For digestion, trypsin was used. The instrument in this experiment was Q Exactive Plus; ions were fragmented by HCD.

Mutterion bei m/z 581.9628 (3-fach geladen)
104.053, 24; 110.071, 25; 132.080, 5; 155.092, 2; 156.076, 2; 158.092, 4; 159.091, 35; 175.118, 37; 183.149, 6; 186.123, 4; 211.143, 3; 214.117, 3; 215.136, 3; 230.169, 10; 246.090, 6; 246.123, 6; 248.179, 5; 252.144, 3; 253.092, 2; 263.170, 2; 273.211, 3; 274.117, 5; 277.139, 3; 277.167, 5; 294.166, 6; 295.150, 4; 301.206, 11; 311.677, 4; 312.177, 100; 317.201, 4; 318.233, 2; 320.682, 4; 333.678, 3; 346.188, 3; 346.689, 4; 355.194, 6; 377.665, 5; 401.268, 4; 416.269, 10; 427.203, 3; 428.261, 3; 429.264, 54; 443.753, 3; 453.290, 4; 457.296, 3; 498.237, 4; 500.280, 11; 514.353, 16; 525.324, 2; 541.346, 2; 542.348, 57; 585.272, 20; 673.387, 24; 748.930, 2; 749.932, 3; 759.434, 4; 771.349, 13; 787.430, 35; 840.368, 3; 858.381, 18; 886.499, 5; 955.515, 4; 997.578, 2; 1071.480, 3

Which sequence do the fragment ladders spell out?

The 3+ precursor ion, m/z 581.9628, has neutral mass 1742.867 Da.

Stepping through the y ions from the C-terminus, beginning from water plus a proton (19.018):
y1 175.118: +156.100 = R
y2 312.177: +137.059 = H
y3 427.203: +115.026 = D
y4 498.237: +71.034 = A
y5 585.272: +87.035 = S
y6 771.349: +186.077 = W
y7 858.381: +87.032 = S
Spacing between the final y ion and MH+: 885.49 = a gap of unknown composition

b series | from N-terminus | start H+ (1.007):
b1 301.206: +300.199 = A with the terminal +229.16
b2 429.264: +128.058 = Q
b3 542.348: +113.084 = L/I
b4 673.387: +131.039 = M
b5 787.430: +114.043 = N
b6 886.499: +99.069 = V

Assigned peptide [TMT6plex]-AQIMNVSWSADHR, theoretical mass 1742.873 Da. Telling L from I takes more than these masses.

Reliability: almost certain
Identified fragments:
104.053 imm M
110.071 imm H
158.092 y(1)-NH3
159.091 imm W
175.118 y(1)
186.123 int NV-CO
214.117 int NV
230.169 tag ion
246.090 int MN
246.123 int SW-CO
253.092 int DH
273.211 a(1)
274.117 int SW
294.166 y(2)-H2O
295.150 y(2)-NH3
301.206 b(1)
312.177 y(2)
377.665 y(6)-NH3²⁺
401.268 a(2)
427.203 y(3)
429.264 b(2)
498.237 y(4)
514.353 a(3)
525.324 b(3)-NH3
542.348 b(3)
585.272 y(5)
673.387 b(4)
759.434 a(5)
771.349 y(6)
787.430 b(5)
840.368 y(7)-H2O
858.381 y(7)
886.499 b(6)
955.515 b(7)-H2O